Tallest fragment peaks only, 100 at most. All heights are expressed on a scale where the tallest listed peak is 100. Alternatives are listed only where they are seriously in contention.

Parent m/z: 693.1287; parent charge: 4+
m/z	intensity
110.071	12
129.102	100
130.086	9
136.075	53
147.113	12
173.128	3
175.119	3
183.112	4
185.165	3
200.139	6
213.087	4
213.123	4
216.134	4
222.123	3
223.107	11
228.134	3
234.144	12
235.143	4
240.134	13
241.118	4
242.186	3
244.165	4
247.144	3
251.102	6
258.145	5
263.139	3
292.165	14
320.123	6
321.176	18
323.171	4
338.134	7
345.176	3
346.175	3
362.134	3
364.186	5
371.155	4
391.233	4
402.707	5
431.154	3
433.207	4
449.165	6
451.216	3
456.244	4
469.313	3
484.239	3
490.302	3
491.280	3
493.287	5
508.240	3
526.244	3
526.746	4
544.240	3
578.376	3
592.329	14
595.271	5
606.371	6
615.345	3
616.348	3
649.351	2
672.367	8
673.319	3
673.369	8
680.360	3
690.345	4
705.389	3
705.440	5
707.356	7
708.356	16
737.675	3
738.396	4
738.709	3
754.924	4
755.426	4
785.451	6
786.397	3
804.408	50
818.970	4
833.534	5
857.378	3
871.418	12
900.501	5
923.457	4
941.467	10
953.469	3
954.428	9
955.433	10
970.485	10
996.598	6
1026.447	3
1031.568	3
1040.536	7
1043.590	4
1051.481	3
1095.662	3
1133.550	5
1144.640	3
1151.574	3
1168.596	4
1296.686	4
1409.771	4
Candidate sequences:
1. KESYSIYVYKVLKQVHPDTGISSK	near certain
Mods: none; Chemical formula: C127H201N31O38; Monoisotopic mass: 2768.4749 Da; Precursor error: +3.9 ppm; Bond coverage: 21 of 23; Order not fixed by the main ion series: K1-E2, G20-I21
Peak labels: 110.07 immonium H; 129.10 y1-18; 130.09 y1-17; 136.08 immonium Y; 147.11 y1; 200.14 int. QV-28; 213.09 int. PD; 216.13 y2-18; 223.11 int. SY-28; 228.13 int. QV; 234.14 y2; 235.14 int. YV-28; 240.13 b2-18; 241.12 b2-17; 242.19 int. LK; 251.10 int. SY; 258.15 b2; 263.14 int. YV; 292.17 int. YK; 320.12 int. SYS-18; 321.18 y3; 338.13 int. SYS; 345.18 b3; 346.18 int. YSI-18; 364.19 int. YSI; 371.16 int. PDTG; 391.23 int. VYK; 402.71 y8^2+; 451.22 int. SYSI; 469.31 int. VLKQ; 484.24 int. PDTGI; 490.30 int. VYKV; 491.28 y5; 493.29 int. KQVH; 508.24 b4; 592.33 y6; 595.27 b5; 680.36 a6; 690.35 b6-18; 705.39 y13^2+; 707.36 y7; 708.36 b6; 754.92 y14^2+; 755.43 y14^2+ 13C; 786.40 y8-18; 804.41 y8; 818.97 y15^2+; 871.42 b7; 900.50 y16^2+; 923.46 y9-18; 941.47 y9; 953.47 b8-17; 970.49 b8; 1031.57 y18^2+; 1040.54 y10; 1133.55 b9; 1151.57 y11-17; 1168.60 y11; 1296.69 y12; 1409.77 y13

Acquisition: Origin (species): Homo sapiens. Sample conditions: clinical group: histologically normal; time: adult; material: rectum; extract: basic reversed-phase peptide fractionation; method: basic reversed-phase fractionation, LTQ Orbitrap Elite; fraction: 07. Digestion was done with trypsin. Fragmentation was done with HCD.